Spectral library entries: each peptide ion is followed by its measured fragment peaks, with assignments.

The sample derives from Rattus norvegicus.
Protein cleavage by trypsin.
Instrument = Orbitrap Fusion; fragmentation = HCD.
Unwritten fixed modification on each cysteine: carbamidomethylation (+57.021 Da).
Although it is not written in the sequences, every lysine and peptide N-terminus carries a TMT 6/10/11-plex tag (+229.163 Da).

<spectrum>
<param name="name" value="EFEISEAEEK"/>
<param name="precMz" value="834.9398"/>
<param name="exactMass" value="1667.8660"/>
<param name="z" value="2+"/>
<x>120.081 138.055 173.149 175.119 175.156 176.159 176.165 186.153 188.159 201.087 201.123 217.082 218.150 221.160 229.167 230.170 230.177 241.081 248.180 249.123 259.107 277.118 288.119 300.155 312.155 329.182 330.130 331.218 359.213 376.276 390.202 478.286 487.307 505.319 506.281 548.269 607.329 616.350 617.313 634.361 635.324 705.398 720.413 748.408 807.446 816.432 817.429 903.462 918.477 921.473 936.488 946.471 964.482 1034.555 1035.519 1136.565 1163.598 1164.562 1293.603 1310.666 1311.614 1510.743 1513.755 1514.751</x>
<height>0.05 0.03 0.07 0.04 0.03 0.05 0.01 0.06 0.10 0.02 0.02 0.04 0.02 0.01 0.02 1.00 0.05 0.02 0.13 0.05 0.01 0.10 0.04 0.01 0.02 0.02 0.02 0.29 0.55 0.25 0.02 0.16 0.03 0.16 0.28 0.01 0.31 0.03 0.01 0.11 0.75 0.14 0.10 0.19 0.03 0.02 0.07 0.02 0.02 0.14 0.06 0.06 0.19 0.07 0.08 0.02 0.03 0.05 0.02 0.04 0.01 0.03 0.02 0.02</height>
<assignment>"F immonium" "" "" "" "" "" "" "" "" "int EA" "int IS" "int SE" "" "" "" "intact tag" "" "" "" "int FE-CO" "int FE-H2O" "int FE" "int SEA" "" "" "" "int EAE" "a1" "b1" "y1" "int FEI" "a2" "y2-H2O" "y2" "b2" "" "a3" "y3-H2O" "b3-H2O" "y3" "b3" "y4" "a4" "b4" "" "y5-H2O" "b5-H2O" "y6-H2O" "" "y6" "a6" "b6-H2O" "b6" "y7" "b7" "a8" "y8" "b8" "b9" "y9" "" "" "" ""</assignment>
</spectrum>
Estimated probability: 99%

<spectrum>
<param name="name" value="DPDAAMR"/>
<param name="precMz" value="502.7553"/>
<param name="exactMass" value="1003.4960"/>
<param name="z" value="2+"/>
<x>136.076 158.092 173.150 174.070 175.090 175.119 176.160 186.153 188.160 196.108 213.087 230.170 248.181 258.108 273.212 284.124 289.133 299.062 306.159 327.167 330.698 334.701 345.197 355.161 356.695 360.170 374.224 376.276 377.197 410.204 413.237 422.243 431.207 442.251 445.298 448.234 458.281 459.279 473.293 485.293 486.202 505.319 546.234 557.277 560.325 563.260 574.795 581.329 600.319 628.314 643.286 660.313 660.346 671.356 674.362 674.860 676.364 699.351 758.389 802.397 830.392 846.377 849.386 850.384</x>
<height>0.02 0.14 0.03 0.07 0.03 0.41 0.03 0.03 0.04 0.02 0.09 0.26 0.34 0.03 0.20 0.13 0.16 0.03 0.04 0.02 0.04 0.05 0.54 0.11 0.04 0.04 0.06 0.04 0.03 0.05 0.02 0.06 0.05 0.03 0.05 0.76 0.04 0.03 0.07 0.04 0.03 0.02 0.04 0.59 0.02 0.03 0.04 0.03 0.05 0.40 0.07 1.00 0.05 0.13 0.03 0.04 0.03 0.33 0.03 0.02 0.02 0.06 0.03 0.04</height>
<assignment>"" "y1-NH3" "" "" "" "y1" "" "" "" "" "int PD" "intact tag" "" "int DAA" "" "int PDA" "y2-NH3" "" "y2" "" "" "" "b1" "int PDAA" "" "y3-NH3" "" "" "y3" "" "" "" "y4-NH3" "b2" "" "y4" "" "" "" "" "int PDAAM" "" "y5-NH3" "b3" "" "y5" "" "" "a4" "b4" "y6-NH3" "y6" "" "a5" "" "" "" "b5" "" "a6" "b6" "" "" ""</assignment>
</spectrum>
Estimated probability: 99%

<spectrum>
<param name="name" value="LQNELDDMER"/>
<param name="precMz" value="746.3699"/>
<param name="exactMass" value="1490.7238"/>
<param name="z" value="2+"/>
<x>158.092 171.076 173.150 175.119 176.160 186.153 188.160 219.080 226.082 226.119 227.103 230.170 233.095 243.109 244.093 248.181 252.098 261.090 269.124 287.135 304.162 315.260 338.098 343.255 344.146 354.141 355.125 360.281 372.152 400.165 418.176 435.202 443.318 455.178 471.313 488.340 533.202 550.229 557.362 585.356 648.229 665.256 686.404 697.372 714.399 778.340 827.483 907.382 942.509 985.552 1004.398 1021.425 1040.510 1057.536 1131.473 1132.457 1149.484 1262.566 1316.581 1319.590 1333.604 1334.604 1336.614 1337.611</x>
<height>0.13 0.05 0.04 0.67 0.05 0.07 0.09 0.07 0.10 0.04 0.04 1.00 0.06 0.05 0.07 0.14 0.04 0.08 0.13 0.11 0.08 0.28 0.04 0.38 0.07 0.04 0.09 0.05 0.06 0.06 0.05 0.83 0.07 0.05 0.29 0.04 0.07 0.49 0.06 0.26 0.05 0.07 0.18 0.04 0.35 0.12 0.06 0.06 0.19 0.04 0.06 0.09 0.06 0.40 0.04 0.06 0.06 0.06 0.05 0.05 0.11 0.12 0.11 0.11</height>
<assignment>"y1-NH3" "" "" "y1" "" "" "" "" "int NE-H2O" "" "" "intact tag" "int ME-CO" "int QN" "int NE" "" "" "int ME" "" "y2-NH3" "y2" "a1" "" "b1" "int LDD" "int QNE-H2O" "" "" "int QNE" "" "y3-NH3" "y3" "a2" "" "b2" "" "y4-NH3" "y4" "a3" "b3" "y5-NH3" "y5" "a4" "b4-NH3" "b4" "y6" "b5" "y7" "b6" "" "y8-NH3" "y8" "b7-NH3" "b7" "y9-H2O" "y9-NH3" "y9" "" "" "" "" "" "" ""</assignment>
</spectrum>
Estimated probability: 99%

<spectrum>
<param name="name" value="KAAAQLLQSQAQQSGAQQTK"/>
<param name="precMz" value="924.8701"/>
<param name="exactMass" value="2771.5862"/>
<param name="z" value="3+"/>
<x>138.055 181.599 198.087 200.103 216.098 230.170 240.097 257.124 287.135 309.119 315.739 326.145 327.130 329.736 344.157 351.258 365.255 376.276 386.776 400.773 409.287 450.806 464.302 464.803 477.323 507.348 520.846 521.345 559.434 563.890 577.887 586.400 587.429 588.356 605.382 641.917 658.465 676.427 685.434 693.947 716.414 729.503 733.441 740.457 749.462 772.546 784.980 800.540 804.478 817.567 861.499 900.603 928.599 948.532 1013.687 1041.683 1059.564 1076.590 1126.772 1154.766 1187.623 1204.650 1275.686 1282.827</x>
<height>0.03 0.03 0.04 0.05 0.09 0.20 0.04 0.03 0.04 0.04 0.05 0.04 0.05 0.03 0.04 0.04 0.09 0.21 0.04 0.19 0.06 0.26 0.06 1.00 0.25 0.16 0.03 0.71 0.03 0.05 0.43 0.10 0.12 0.06 0.17 0.28 0.10 0.09 0.10 0.06 0.07 0.12 0.11 0.05 0.05 0.05 0.04 0.14 0.06 0.04 0.16 0.08 0.31 0.20 0.05 0.24 0.07 0.07 0.04 0.14 0.04 0.03 0.05 0.07</height>
<assignment>"" "" "int QS-H2O" "int AQ" "int QS" "intact tag" "" "int QQ" "int SQA" "" "" "int QSQ-H2O" "" "b2²⁺" "int QSQ" "" "b3²⁺" "y1" "" "b4²⁺" "" "" "" "b5²⁺" "y2" "" "" "b6²⁺" "a1" "" "b7²⁺" "" "b1" "y3-NH3" "y3" "b8²⁺" "b2" "b9-H2O²⁺" "b9²⁺" "" "y4-NH3" "b3" "y4" "b10-H2O²⁺" "b10²⁺" "a4" "b11²⁺" "b4" "y5" "" "y6" "a5" "b5" "y7" "a6" "b6" "y8-NH3" "y8" "a7" "b7" "y9-NH3" "y9" "y10" "b8"</assignment>
</spectrum>
Estimated probability: 99%

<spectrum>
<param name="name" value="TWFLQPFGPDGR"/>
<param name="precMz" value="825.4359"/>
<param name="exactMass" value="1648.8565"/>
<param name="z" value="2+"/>
<x>120.081 136.076 158.092 159.092 172.108 173.149 175.119 175.156 176.160 186.153 188.160 213.087 215.114 217.134 230.170 232.140 245.128 248.181 270.109 272.135 287.192 302.150 303.223 306.160 313.207 318.690 327.130 330.141 331.218 334.155 344.156 384.188 413.183 417.177 427.194 441.209 468.224 484.215 489.303 499.289 501.242 514.230 517.298 588.278 636.371 664.366 685.330 728.336 745.363 749.455 777.450 794.477 855.410 856.394 873.425 877.514 905.508 986.504 1133.573 1319.651 1420.701 1491.736 1494.746 1495.742</x>
<height>0.12 0.04 0.10 0.05 0.05 0.07 0.13 0.04 0.06 0.04 0.05 0.06 0.07 0.06 0.57 1.00 0.05 0.19 0.10 0.04 0.12 0.07 0.20 0.07 0.06 0.04 0.04 0.05 0.45 0.07 0.05 0.05 0.04 0.05 0.10 0.06 0.05 0.18 0.13 0.04 0.11 0.10 0.38 0.05 0.20 0.58 0.10 0.18 0.34 0.08 0.36 0.12 0.05 0.09 0.05 0.11 0.30 0.14 0.15 0.13 0.11 0.15 0.11 0.11</height>
<assignment>"F immonium" "" "y1-NH3" "W immonium" "" "" "y1" "" "" "" "" "int PD" "y2-NH3" "int PF-CO" "intact tag" "y2" "int PF" "" "int GPD" "" "" "int PFG" "a1" "int WF-CO" "" "" "int GPDG" "y3-NH3" "b1" "int WF" "" "" "" "int FGPD" "y4-NH3" "" "" "y5-NH3" "a2" "b2-H2O" "y5" "int PFGPD" "b2" "" "a3" "b3" "" "y7-NH3" "y7" "a4" "b4" "" "y8-H2O" "y8-NH3" "y8" "a5" "b5" "y9" "y10" "y11" "" "" "" ""</assignment>
</spectrum>
Estimated probability: 99%